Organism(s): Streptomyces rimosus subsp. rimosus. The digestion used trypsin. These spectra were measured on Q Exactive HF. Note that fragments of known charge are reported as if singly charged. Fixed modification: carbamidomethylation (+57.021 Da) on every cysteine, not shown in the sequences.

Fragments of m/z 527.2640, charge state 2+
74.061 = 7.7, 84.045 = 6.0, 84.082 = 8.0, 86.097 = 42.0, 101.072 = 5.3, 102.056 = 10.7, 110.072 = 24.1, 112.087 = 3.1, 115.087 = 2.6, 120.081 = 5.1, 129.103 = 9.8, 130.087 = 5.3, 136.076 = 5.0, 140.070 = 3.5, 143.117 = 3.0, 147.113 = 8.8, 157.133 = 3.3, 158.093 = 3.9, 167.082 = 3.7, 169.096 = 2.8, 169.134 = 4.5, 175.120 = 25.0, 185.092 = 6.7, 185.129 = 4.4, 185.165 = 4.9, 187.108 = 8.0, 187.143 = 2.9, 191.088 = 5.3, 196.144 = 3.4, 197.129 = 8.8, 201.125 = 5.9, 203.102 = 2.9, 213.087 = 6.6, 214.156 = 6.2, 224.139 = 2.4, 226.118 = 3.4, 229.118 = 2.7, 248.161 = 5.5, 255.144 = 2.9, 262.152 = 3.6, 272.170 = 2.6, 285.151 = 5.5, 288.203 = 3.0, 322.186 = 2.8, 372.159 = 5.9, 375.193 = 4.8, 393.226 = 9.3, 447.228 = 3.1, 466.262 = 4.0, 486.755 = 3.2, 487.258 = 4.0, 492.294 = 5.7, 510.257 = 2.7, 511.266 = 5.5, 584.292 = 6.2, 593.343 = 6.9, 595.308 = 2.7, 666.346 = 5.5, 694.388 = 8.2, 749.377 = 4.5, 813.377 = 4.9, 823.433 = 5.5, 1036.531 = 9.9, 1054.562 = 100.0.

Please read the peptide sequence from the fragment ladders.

Given a precursor m/z of 527.2640 and a charge of 2+, the neutral mass equals 1052.513 Da.

y series, C-terminal end first, starting from the mass of water plus a proton (19.018):
y1 175.120: +156.102 = R
y2 322.186: +147.066 = F
y3 393.226: +71.040 = A
y4 492.294: +99.068 = V
y5 593.343: +101.049 = T
y6 694.388: +101.045 = T
y7 823.433: +129.045 = E
Taking the last y ion from MH+ leaves 230.09 = a gap that may be E + T (this step gives no order)

Together the steps give {230.09}ETTVAFR, with each open stretch written as its mass.

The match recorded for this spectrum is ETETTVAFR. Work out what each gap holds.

- ET: calculated 230.090, observed 230.09
Calculated mass 1052.514 Da; observed 1052.513 Da.

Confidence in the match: confident
Fragment assignments:
175.120	y1
322.186	y2
393.226	y3
492.294	y4
593.343	y5
694.388	y6
823.433	y7
158.093	y1-NH3
213.087	b2-H2O
102.056	a1
203.102	a2
74.061	T immonium
84.045	E-H2O immonium
112.087	R-NH3 immonium
120.081	F immonium